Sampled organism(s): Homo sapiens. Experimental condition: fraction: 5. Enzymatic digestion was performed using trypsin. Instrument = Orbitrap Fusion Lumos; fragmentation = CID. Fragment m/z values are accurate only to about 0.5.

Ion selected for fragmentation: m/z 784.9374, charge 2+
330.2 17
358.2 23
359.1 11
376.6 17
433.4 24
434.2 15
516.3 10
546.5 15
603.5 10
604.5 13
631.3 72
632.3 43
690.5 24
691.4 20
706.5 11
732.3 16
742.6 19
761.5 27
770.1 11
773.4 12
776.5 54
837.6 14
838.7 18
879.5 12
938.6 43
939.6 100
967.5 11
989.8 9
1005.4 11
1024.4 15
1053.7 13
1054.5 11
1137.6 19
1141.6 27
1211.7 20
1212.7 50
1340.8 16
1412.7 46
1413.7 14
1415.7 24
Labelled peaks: y1+ +K(+229.16) (376.6), y2+ +G (433.4), y3+ +I (546.5), y4+ +G (603.5), y5+ +S (690.5), y6+ +F (837.6), y7+ +T (938.6), y8+ +D (1053.7), y10+ +AS (1211.7), b1+ +(+229.16)-Q (358.2), b3+ +AS (516.3), b4+ +D (631.3), b5+ +T (732.3), b6+ +F (879.5), b8-H2O+ (1005.4), a1+ (330.2)
Leading candidate: (+229.16)-QASDTFSGIGK(+229.16) - 0.99
Molecular formula: C63[13C]8H115N15[15N]2O22 | Monoisotopic mass: 1567.8612 Da | Precursor mass error: -0.6 ppm | Cleavages seen: 9 of 10 | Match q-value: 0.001 | Cleavage: one end was not made by the enzyme